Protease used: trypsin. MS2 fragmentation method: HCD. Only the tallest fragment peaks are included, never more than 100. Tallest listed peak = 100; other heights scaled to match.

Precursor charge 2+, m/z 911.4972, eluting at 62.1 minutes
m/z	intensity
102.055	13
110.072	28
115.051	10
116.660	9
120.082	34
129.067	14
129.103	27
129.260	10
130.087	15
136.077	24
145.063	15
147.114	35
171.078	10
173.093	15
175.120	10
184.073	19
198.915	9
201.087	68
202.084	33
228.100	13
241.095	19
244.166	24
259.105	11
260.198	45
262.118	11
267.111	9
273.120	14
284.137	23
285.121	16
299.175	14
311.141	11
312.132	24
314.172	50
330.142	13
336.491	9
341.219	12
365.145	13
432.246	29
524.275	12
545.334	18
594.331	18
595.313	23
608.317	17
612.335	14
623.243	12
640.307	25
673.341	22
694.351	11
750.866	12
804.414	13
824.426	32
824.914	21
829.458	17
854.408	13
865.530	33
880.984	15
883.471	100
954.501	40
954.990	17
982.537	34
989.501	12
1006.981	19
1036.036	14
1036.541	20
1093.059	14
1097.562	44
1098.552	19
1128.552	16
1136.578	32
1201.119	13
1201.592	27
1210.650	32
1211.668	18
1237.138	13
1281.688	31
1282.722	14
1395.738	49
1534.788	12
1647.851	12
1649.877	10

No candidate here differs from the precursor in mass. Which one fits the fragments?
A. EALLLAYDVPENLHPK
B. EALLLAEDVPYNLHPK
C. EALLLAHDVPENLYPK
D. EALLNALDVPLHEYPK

(D)
Matched ions (b and y): 5 for A, 6 for B, 5 for C and 12 for D.

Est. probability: 0.99
What each peak is: [(102.06, "a1"), (110.07, "H immonium"), (129.10, "y1-H2O"), (130.09, "y1-NH3"), (136.08, "Y immonium"), (147.11, "y1"), (173.09, "a2"), (201.09, "b2"), (244.17, "y2"), (314.17, "b3"), (341.22, "internal LLN"), (524.28, "b5-NH3"), (594.33, "b6-H2O"), (595.31, "b6-NH3"), (612.34, "b6"), (640.31, "internal PLHEY"), (673.34, "y5"), (883.47, "y7"), (982.54, "y8"), (1097.56, "y9"), (1210.65, "y10"), (1281.69, "y11"), (1395.74, "y12")]
Likely also present: GGSGAESNYFINFSTRPDHFIGDLK, 3+, precursor 910.44. Ions: b2 115.05, b3 202.08, b4 259.11, y2 260.20, b5 330.14, y4 432.25, y5 545.33, y7 829.46